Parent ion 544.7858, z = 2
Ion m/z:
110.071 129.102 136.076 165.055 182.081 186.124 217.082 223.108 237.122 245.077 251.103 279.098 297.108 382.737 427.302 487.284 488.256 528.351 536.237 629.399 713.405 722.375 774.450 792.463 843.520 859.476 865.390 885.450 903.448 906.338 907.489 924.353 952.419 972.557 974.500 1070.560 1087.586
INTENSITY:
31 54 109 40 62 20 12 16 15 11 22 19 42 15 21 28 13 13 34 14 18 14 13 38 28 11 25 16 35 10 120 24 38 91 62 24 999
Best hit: GKKITTYDY - 0.99
PTMs: none
Chemical formula: C50H77N11O16
Bond coverage: 6 of 8
Observed mass: 1087.557 Da
Ions assigned: [(907.489, "b8"), (136.076, "immonium Y"), (182.081, "y1"), (297.108, "y2"), (792.463, "b7"), (903.448, "y7"), (427.302, "b4"), (186.124, "b2"), (279.098, "y2-H2O"), (629.399, "b6"), (528.351, "b5"), (774.450, "b7-H2O")]

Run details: Species: Homo sapiens. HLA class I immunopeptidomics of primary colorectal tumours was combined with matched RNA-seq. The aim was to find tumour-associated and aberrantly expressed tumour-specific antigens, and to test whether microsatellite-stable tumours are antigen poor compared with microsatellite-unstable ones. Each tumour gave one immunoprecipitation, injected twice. The sample: material: primary tumor tissue (colon); clinical group: colorectal adenocarcinoma; extract: HLA class I peptides (W6/32 immunoprecipitation). The workflow contained no protease digestion step. For these measurements the instrument was Orbitrap Ascend.